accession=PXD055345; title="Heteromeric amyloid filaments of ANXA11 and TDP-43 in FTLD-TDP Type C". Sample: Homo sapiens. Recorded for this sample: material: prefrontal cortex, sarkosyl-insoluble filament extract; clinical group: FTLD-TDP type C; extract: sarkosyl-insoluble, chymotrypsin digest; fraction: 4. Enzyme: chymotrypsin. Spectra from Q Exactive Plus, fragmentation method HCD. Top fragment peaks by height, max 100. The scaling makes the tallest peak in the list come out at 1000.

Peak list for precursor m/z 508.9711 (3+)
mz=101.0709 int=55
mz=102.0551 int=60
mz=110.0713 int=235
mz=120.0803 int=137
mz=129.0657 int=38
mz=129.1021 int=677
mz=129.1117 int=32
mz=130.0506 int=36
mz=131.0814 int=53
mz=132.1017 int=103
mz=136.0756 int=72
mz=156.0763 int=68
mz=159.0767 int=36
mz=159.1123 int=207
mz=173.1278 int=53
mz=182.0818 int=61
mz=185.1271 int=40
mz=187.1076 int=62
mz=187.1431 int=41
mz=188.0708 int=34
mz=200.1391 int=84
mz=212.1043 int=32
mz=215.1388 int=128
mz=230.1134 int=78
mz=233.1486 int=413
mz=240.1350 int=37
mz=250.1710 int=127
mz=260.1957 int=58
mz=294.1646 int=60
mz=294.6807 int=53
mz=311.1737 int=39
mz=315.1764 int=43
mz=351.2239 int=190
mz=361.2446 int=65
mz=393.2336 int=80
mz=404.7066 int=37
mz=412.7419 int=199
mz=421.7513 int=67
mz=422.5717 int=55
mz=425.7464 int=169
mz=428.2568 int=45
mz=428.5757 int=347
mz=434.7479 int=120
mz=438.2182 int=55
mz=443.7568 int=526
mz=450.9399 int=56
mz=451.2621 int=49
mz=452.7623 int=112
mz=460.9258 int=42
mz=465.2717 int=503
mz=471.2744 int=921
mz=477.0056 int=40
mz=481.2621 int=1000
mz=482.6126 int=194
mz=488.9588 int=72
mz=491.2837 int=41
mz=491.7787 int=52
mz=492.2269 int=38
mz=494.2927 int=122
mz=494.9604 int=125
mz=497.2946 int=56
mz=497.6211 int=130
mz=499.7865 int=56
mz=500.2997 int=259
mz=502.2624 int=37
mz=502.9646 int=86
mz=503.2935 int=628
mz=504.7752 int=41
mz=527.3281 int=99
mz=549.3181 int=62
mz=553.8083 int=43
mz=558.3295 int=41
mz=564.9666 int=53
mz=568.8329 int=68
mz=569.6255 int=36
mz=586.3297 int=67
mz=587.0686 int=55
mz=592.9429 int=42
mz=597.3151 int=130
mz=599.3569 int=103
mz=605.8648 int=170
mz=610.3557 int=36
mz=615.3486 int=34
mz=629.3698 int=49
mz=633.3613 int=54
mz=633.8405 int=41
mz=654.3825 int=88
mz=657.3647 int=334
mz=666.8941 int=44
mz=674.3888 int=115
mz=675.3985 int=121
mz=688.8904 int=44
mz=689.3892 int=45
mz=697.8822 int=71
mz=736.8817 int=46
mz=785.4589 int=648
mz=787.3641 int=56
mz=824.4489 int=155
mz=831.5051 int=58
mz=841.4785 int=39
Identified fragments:
- 132.1017: y1
- 260.1957: y2
- 351.2239: y5^2
- 451.2621: y7^2
- 499.7865: y8^2
- 549.3181: y9^2
- 605.8648: y10^2
- 159.0767: b2
- 315.1764: b3
- 428.2568: b4
- 527.3281: b5
- 824.4489: b8
- 568.8329: b10^2
- 633.3613: b11^2
- 675.3985: y11-NH3^2
- 688.8904: b12-NH3^2
- 131.0814: a2
- 502.9646: parent-H2O^3
- 503.2935: parent-NH3^3
- 102.0551: E immonium
- 129.1117: R immonium
- 689.3892: b12-NH3^2+i
Leading candidate: GTRLVPAERREKL
Confidence in the match: almost certain
Other contenders: none
PTMs: none
Formula: C65H117N23O19
Precursor error: +1.2 ppm
Intensity explained: 17%
Bonds covered: 9 of 12
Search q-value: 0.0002
Residues whose order the peaks leave open: G1-T2, A7-E8